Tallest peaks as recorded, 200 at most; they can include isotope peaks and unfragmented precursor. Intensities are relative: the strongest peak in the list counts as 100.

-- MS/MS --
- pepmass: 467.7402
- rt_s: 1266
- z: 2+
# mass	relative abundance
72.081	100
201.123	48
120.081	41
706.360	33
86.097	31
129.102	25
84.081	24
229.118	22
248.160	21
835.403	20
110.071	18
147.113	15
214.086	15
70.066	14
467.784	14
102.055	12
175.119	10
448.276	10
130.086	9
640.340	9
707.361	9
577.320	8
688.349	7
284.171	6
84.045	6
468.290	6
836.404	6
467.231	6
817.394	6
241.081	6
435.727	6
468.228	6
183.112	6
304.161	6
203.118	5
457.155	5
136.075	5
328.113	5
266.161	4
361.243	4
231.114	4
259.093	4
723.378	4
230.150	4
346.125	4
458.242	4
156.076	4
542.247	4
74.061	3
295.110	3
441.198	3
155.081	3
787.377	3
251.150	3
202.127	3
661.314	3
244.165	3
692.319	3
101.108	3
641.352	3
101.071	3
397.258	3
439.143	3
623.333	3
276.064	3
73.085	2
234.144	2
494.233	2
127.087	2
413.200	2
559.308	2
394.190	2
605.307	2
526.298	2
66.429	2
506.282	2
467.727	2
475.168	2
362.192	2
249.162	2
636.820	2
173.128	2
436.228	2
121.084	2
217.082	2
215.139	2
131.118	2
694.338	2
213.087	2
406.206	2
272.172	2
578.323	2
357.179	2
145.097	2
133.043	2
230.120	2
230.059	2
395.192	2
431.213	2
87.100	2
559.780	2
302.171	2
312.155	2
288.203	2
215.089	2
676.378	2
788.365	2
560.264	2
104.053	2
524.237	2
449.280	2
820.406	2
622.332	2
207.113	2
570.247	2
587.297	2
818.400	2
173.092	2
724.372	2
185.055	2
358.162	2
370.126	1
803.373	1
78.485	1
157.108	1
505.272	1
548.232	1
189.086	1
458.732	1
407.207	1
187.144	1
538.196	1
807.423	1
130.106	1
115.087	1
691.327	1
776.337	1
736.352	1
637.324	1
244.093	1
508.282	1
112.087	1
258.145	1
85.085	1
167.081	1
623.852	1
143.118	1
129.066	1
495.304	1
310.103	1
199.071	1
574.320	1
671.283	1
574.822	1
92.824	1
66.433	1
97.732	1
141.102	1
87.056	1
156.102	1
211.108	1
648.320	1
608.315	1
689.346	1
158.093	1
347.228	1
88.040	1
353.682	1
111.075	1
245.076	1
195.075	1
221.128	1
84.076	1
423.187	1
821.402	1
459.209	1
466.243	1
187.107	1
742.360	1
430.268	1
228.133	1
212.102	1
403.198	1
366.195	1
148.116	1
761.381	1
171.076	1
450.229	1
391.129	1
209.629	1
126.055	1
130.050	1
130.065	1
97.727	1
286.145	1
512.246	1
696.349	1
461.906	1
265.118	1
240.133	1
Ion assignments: 72.081 immonium V; 73.085 immonium V 13C; 74.061 immonium T; 84.045 immonium E-H2O; 84.081 immonium K-NH3; 85.085 immonium K-NH3 13C; 86.097 immonium L/I; 87.100 immonium L/I 13C; 101.108 immonium K; 102.055 immonium E; 129.102 y1-H2O; 130.086 y1-NH3; 147.113 y1; 148.116 y1 13C; 187.144 int. IT-CO; 189.086 int. ES-CO; 199.071 int. ES-H2O; 201.123 a2; 202.127 a2 13C; 211.108 b2-H2O; 215.139 int. IT; 217.082 int. ES; 229.118 b2; 230.120 b2 13C; 230.150 y2-H2O; 241.081 int. EE-H2O; 248.160 y2; 249.162 y2 13C; 259.093 int. EE; 302.171 int. SIT; 328.113 int. EES-H2O; 346.125 int. EES; 353.682 y6++; 358.162 b3; 361.243 y3; 430.268 y4-H2O; 431.213 int. ESIT; 448.276 y4; 449.280 y4 13C; 458.732 prec-H2O++; 459.209 int. EESI; 475.168 int. EEES; 559.308 y5-H2O; 577.320 y5; 578.323 y5 13C; 688.349 y6-H2O; 706.360 y6; 707.361 y6 13C; 788.365 b7; 817.394 y7-H2O; 818.400 y7-H2O 13C; 835.403 y7; 836.404 y7 13C
Sequence: VEEESITK
Reliability: 0.99
Modified residues: none; Monoisotopic mass: 933.4655 Da; Mass error: +0.4 ppm; Explained intensity: 56%; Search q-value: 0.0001; Measured neutral mass: 933.466 Da

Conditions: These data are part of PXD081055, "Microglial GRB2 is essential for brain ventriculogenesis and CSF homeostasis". Source species: Mus musculus. Conditions of this sample: material: whole brain; genotype: wild type (Grb2 fl/fl control). Digestion: trypsin. Acquisition details: instrument Q Exactive Plus, fragmentation HCD.